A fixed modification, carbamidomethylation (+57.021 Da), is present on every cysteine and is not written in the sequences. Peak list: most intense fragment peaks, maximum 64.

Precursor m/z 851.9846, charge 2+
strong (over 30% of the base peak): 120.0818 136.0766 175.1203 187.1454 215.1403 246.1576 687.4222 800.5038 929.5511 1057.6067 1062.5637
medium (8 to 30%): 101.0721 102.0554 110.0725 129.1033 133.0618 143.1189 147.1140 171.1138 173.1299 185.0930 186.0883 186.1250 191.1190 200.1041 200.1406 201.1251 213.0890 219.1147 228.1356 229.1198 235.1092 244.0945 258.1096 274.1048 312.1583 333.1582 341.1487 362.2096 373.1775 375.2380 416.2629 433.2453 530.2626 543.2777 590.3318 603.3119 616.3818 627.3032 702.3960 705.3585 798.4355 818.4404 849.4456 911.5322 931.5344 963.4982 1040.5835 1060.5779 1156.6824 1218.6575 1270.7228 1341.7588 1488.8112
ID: TLFANVQEIATVLQR
Conf.: high
Chemical formula: C76H127N21O23 | Theoretical neutral mass: 1701.9414 Da | Error: +7.8 ppm | Share of listed intensity explained: 58% | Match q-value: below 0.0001 | Species: Candida albicans
Peaks accounted for:
| m/z | ion |
|---|---|
| 101.0721 | imm. Q |
| 102.0554 | imm. E |
| 120.0818 | imm. F |
| 175.1203 | y1 |
| 186.0883 | int AN |
| 187.1454 | a2 |
| 191.1190 | int FA-28 |
| 200.1406 | int VQ-28 |
| 215.1403 | b2 |
| 219.1147 | int FA |
| 228.1356 | int VQ |
| 258.1096 | int QE |
| 333.1582 | int FAN |
| 362.2096 | b3 |
| 416.2629 | y3 |
| 433.2453 | b4 |
| 530.2626 | b5-17 |
| 616.3818 | y5 |
| 687.4222 | y6 |
| 800.5038 | y7 |
| 911.5322 | y8-18 |
| 929.5511 | y8 |
| 1040.5835 | y9-17 |
| 1057.6067 | y9 |
| 1156.6824 | y10 |
| 1270.7228 | y11 |
| 1341.7588 | y12 |
| 1488.8112 | y13 |
Likely co-fragmented peptide: VTGDLGVVNFVEIDAR (2+), giving b2 201.1251, y2 246.1576, b6 543.2777, y5 603.3119, y8 963.4982, y9 1062.5637, y11 1218.6575

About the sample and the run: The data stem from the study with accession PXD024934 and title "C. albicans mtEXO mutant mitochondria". Sample origin: Candida albicans. Sample conditions: material: isolated mitochondria; extract: FASP trypsin digest. Digestion protease: trypsin. MS2 spectra: HCD, acquired on LTQ Orbitrap Elite.